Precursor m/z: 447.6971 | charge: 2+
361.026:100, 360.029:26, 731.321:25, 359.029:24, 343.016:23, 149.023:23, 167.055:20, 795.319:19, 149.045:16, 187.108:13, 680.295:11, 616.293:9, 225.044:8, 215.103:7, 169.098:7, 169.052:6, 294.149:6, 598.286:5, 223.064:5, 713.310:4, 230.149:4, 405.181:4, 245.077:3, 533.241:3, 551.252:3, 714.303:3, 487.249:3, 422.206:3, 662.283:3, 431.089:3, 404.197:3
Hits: {"VDEEQM(ox)K": "firm"}
Molecular formula: C35H59N9O16S
Monoisotopic mass: 893.3800 Da
Error: -0.4 ppm
Explained intensity: 29%
Backbone bonds with an ion: 5 of 6
Taxon: Homo sapiens
Precursor neutral mass: 893.380 Da
Peaks accounted for: {"187.11": "a2", "215.10": "b2", "230.15": "y2-CH4SO", "294.15": "y2", "404.20": "y3-H2O", "405.18": "y3-NH3", "422.21": "y3", "487.25": "y4-CH4SO", "533.24": "y4-H2O", "551.25": "y4", "616.29": "y5-CH4SO", "662.28": "y5-H2O", "680.30": "y5", "731.32": "y6-CH4SO", "795.32": "y6"}

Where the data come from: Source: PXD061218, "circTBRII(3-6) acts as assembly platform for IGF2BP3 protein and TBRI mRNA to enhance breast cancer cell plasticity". Organism: Homo sapiens. Sample conditions: strain: MDA-MB-231; material: cell lysate; extract: RNA pull-down with biotinylated antisense probe, on-bead tryptic digest. The protein sample was treated with trypsin for digestion. Instrument: Orbitrap Exploris 480; fragmentation: HCD.